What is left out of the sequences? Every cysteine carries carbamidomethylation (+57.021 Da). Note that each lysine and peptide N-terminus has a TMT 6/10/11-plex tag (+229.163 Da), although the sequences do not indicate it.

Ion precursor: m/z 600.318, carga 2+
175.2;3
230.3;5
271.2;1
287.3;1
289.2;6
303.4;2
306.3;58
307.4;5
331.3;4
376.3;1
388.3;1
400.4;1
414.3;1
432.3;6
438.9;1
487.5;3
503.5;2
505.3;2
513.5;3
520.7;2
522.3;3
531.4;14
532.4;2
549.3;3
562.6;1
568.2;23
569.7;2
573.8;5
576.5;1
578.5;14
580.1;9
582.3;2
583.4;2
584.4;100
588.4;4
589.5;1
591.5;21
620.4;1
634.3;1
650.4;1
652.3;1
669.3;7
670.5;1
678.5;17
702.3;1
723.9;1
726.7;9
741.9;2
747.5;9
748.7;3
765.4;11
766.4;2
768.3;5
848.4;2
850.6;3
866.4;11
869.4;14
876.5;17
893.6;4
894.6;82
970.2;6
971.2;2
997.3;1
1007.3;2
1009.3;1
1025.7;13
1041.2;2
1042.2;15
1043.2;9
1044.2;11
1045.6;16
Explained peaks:
y1 175.2
y2-NH3 289.2
a1 303.4
y2 306.3
b1 331.3
b2 432.3
a3 503.5
y4-NH3 505.3
b3-H2O 513.5
y4 522.3
b3 531.4
b3 iso1 532.4
precursor-H2O^2 591.5
y5 669.3
b4 678.5
b5-H2O 747.5
b5-H2O iso1 748.7
b5 765.4
b5 iso1 766.4
y7 869.4
b6-H2O 876.5
b6 894.6
b7 1025.7
Peptide call: TTVFSEMR (confidence 99%)
Modified residues: only the fixed ones | Elemental formula: C49[13C]4H87N12[15N]O16S | Share of listed intensity explained: 50% | Cleavages seen: 7 of 7 | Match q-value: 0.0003

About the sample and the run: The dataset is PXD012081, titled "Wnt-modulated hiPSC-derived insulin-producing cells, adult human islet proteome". The sample was obtained from Homo sapiens. Experimental condition: run type: fraction series; material: hiPSC-derived pancreatic endocrine cells and adult pancreatic islets (mixed in TMT pool); extract: basic pH reversed-phase peptide fraction. Peptides were generated by digestion with trypsin. For these measurements the instrument was Orbitrap Fusion and fragmentation was done by CID. MS2 resolution: low (0.5 m/z tolerance).